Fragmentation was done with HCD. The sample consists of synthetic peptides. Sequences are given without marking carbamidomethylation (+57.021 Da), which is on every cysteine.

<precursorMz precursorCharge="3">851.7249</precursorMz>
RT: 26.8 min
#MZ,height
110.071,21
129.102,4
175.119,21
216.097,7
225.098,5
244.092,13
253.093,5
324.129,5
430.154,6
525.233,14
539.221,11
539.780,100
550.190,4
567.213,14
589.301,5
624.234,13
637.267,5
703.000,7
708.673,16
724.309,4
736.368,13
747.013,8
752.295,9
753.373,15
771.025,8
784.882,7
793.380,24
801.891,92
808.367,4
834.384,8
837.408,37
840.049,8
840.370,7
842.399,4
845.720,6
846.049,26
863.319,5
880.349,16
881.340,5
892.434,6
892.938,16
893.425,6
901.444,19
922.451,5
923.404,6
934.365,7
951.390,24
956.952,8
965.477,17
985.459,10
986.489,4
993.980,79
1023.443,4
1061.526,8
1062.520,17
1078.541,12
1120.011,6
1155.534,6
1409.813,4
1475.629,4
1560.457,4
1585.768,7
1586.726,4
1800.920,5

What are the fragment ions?
175.12 (y1 +R), 589.30 (y5), 736.37 (y6 +F), 1078.54 (y8 +WR), 539.78 (y8 2+), 753.37 (y12 2+), 801.89 (y13 2+ +P), 837.41 (y14 2+ +A), 901.44 (y15 2+ +Q), 965.48 (y16 2+ +Q), 993.98 (y17 2+ +G), 1062.52 (y18 2+ +H), 1120.01 (y19 2+ +D), 747.01 (y19 3+), 1155.53 (y20 2+ +A), 244.09 (b2 +NE), 430.15 (b4 +AD), 567.21 (b5 +H), 624.23 (b6 +G), 752.30 (b7 +Q), 880.35 (b8 +Q), 951.39 (b9 +A), 1475.63 (b14), 1061.53 (y8-NH3), 1585.77 (y13-NH3), 793.38 (y13-NH3 2+), 892.43 (y15-H2O 2+), 892.94 (y15-NH3 2+), 956.95 (y16-NH3 2+), 985.46 (y17-NH3 2+), 550.19 (b5-NH3), 863.32 (b8-NH3), 934.37 (b9-NH3), 216.10 (a2), 539.22 (a5), 845.72 (precursor-H2O 3+), 846.05 (precursor-NH3 3+), 225.10 (internal DH-CO), 253.09 (internal DH), 324.13 (internal ADH), 525.23 (internal PPNTD), 110.07 (immonium H)

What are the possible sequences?
NEADHGQQAPPNTDWRFSQAQR
Confidence: secure